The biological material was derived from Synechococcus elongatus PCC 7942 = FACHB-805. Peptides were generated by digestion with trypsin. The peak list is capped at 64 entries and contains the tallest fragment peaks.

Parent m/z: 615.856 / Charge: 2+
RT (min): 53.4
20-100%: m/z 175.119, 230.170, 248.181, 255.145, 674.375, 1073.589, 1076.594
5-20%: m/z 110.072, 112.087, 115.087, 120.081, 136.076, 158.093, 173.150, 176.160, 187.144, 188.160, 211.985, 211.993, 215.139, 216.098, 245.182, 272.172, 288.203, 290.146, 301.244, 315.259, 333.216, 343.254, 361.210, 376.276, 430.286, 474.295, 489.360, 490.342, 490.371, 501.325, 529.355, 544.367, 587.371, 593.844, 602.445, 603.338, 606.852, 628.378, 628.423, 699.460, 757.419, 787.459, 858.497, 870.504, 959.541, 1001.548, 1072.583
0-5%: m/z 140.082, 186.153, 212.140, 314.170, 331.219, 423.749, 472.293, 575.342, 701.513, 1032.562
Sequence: [TMT6plex]-MLEAIATPR, probability 99%
Explained intensity: 45%
Backbone bonds with an ion: 8 of 8
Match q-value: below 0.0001
Measured neutral mass: 1229.697 Da
Residues the ladder does not order: none
Fragment assignments: 175.119 is y1 | 272.172 is y2 | 628.378 is y6 | 757.419 is y7 | 870.504 is y8 | 361.210 is b1 | 474.295 is b2 | 603.338 is b3 | 674.375 is b4 | 787.459 is b5 | 858.497 is b6 | 959.541 is b7 | 158.093 is y1-NH3 | 255.145 is y2-NH3 | 333.216 is a1 | 575.342 is a3 | 606.852 is p-H2O 2+ | 314.170 is int. LEA | 112.087 is imm(R-NH3) | 230.170 is whole tag